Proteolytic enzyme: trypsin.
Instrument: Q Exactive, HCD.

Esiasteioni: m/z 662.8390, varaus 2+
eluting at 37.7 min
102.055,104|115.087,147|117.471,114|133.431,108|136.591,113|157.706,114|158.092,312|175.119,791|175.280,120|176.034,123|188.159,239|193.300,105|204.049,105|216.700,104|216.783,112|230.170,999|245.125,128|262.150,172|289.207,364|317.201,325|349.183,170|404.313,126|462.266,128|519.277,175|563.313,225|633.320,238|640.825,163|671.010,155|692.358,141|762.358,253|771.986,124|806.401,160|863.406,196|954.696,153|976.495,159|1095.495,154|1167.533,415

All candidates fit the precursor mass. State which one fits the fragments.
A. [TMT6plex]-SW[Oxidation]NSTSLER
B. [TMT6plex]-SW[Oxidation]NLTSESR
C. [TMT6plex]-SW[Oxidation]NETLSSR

Candidate C.

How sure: fairly confident
Identified fragments:
102.055: Imm-E
158.092: y1-NH3
175.119: y1
230.170: whole tag
245.125: y2-NH3
262.150: y2
289.207: a1
317.201: b1
349.183: y3
462.266: y4
519.277: b2
563.313: y5
633.320: b3
692.358: y6
762.358: b4
806.401: y7
863.406: b5
976.495: b6